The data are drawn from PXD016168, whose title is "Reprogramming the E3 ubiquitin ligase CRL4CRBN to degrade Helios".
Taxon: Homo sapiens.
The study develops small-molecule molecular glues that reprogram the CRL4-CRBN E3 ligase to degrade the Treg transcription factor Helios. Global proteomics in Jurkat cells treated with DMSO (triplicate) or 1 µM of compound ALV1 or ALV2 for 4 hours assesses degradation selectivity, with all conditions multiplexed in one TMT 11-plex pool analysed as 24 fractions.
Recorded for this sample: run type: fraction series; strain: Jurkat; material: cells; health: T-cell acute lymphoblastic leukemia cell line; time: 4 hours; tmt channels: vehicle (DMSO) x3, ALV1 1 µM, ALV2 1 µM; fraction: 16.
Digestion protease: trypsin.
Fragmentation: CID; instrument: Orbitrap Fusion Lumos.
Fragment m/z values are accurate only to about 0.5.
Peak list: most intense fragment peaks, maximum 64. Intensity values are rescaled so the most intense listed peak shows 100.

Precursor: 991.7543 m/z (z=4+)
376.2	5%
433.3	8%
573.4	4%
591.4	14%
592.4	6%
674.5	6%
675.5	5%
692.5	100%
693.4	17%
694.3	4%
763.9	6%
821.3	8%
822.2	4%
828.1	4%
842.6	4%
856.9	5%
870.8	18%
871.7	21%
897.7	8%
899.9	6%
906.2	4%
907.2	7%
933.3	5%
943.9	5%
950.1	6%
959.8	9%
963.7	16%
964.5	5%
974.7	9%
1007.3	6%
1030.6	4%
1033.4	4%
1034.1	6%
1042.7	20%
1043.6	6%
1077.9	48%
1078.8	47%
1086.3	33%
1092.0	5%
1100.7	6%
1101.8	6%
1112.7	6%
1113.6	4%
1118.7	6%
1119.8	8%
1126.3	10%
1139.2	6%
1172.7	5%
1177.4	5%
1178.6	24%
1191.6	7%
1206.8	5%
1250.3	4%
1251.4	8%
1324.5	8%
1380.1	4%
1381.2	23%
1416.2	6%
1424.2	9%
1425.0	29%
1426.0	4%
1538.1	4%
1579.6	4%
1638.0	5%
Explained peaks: y5 692.5 | b19++ 1077.9 | b14++ 870.8 | y5 M+1 693.4 | y4 591.4 | b20++ 1126.3 | b25++ 1424.2 | y2 433.3 | y4 M+1 592.4 | y5-H2O 674.5 | y9-H2O 1100.7 | y9 1118.7 | y1 376.2 | y4-H2O 573.4 | b24++ 1380.1 | b22++ 1250.3
Sequences that fit:
#1 (tmt)-GISEDSHLESLQDVGQSAAPTFM(ox)ISPETVTGTGK(tmt) (good, 90%)
Calculated mass: 3962.9825 Da
Mass error: +1.4 ppm
Matched intensity: 38%
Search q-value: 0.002
Protein: Microtubule-associated protein 4 (MAP4, P27816)
Location: 600-633